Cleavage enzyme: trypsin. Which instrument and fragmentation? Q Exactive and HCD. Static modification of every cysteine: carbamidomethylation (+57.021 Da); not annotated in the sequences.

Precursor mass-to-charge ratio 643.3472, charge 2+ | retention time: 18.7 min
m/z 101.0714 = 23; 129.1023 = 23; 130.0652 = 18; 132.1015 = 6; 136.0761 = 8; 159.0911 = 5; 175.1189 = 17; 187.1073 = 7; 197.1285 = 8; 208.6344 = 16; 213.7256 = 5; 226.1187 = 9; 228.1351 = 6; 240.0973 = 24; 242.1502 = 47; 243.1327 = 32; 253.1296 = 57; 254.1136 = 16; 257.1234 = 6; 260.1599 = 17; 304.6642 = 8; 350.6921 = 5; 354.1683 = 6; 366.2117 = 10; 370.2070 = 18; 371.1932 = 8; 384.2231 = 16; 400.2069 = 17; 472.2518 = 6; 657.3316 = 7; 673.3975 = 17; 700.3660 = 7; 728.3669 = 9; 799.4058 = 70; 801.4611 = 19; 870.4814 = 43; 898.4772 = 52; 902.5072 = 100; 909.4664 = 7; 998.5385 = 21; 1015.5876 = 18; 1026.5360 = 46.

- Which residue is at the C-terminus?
  L/I (leucine or isoleucine).

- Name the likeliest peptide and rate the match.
  1. DVTRGQAAVQQL (very strong)

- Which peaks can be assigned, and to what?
    101.07 Q immonium
  132.10 y1+
  187.11 a2+
  242.15 y2-H2O+
  243.13 y2-NH3+
  257.12 int(GQA)
  260.16 y2+
  370.21 y3-H2O+
  371.19 y3-NH3+
  400.21 b8++
  472.25 b4+
  657.33 b6+
  728.37 b7+
  799.41 b8+
  870.48 a9+
  898.48 b9+
  998.54 a10+
  1026.54 b10+

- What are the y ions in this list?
  y1 and y2.

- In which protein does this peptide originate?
  Carbonyl reductase [NADPH] 1 (CBR1, P16152), residues 39 to 50.